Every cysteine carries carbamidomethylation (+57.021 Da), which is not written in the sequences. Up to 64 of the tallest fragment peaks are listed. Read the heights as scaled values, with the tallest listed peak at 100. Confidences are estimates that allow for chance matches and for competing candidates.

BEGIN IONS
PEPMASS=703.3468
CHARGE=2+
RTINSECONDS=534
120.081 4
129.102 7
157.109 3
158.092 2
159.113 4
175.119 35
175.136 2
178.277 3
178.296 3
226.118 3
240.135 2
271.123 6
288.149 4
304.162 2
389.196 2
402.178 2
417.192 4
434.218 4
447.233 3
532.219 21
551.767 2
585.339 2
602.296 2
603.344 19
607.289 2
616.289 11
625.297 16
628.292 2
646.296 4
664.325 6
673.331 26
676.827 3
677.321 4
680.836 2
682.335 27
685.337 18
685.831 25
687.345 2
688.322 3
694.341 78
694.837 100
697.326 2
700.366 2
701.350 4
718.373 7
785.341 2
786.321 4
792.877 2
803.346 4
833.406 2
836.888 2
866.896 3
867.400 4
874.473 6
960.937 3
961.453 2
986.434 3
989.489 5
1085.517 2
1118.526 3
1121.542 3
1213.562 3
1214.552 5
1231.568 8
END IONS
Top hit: MREDRDSLVER (confident)
Elemental formula: C55H96N20O21S
Theoretical neutral mass: 1404.6780 Da
Precursor error: +0.8 ppm
Explained intensity: 64%
Backbone bonds with an ion: 7 of 10
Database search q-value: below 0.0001
Taxon: Mus musculus
Fragment ions: 157.109 = y1-H2O; 158.092 = y1-NH3; 175.119 = y1; 271.123 = b2-NH3; 288.149 = b2; 304.162 = y2; 389.196 = a3; 402.178 = b6++; 417.192 = b3; 532.219 = b4; 551.767 = b9++; 585.339 = y5-H2O; 603.344 = y5; 607.289 = b10-H2O++; 616.289 = b10++; 688.322 = b5; 694.341 = p-H2O++; 694.837 = p-NH3++; 700.366 = y6-H2O; 701.350 = y6-NH3; 718.373 = y6; 785.341 = b6-H2O; 786.321 = b6-NH3; 803.346 = b6; 874.473 = y7; 986.434 = b8-NH3; 989.489 = y8; 1085.517 = b9-NH3; 1213.562 = b10-H2O; 1214.552 = b10-NH3; 1231.568 = b10

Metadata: Source species: Mus musculus. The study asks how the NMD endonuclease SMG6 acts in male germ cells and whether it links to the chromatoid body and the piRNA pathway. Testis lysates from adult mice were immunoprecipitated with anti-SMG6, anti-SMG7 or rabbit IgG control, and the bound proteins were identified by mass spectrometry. Experimental condition: material: chromatoid body from testis; genotype: control (Smg6 floxed, Ngn3-Cre negative); extract: DDX4 immunoprecipitation (chromatoid body isolation). The enzyme used for digestion was trypsin. Spectra from LTQ Orbitrap Elite, fragmentation method HCD.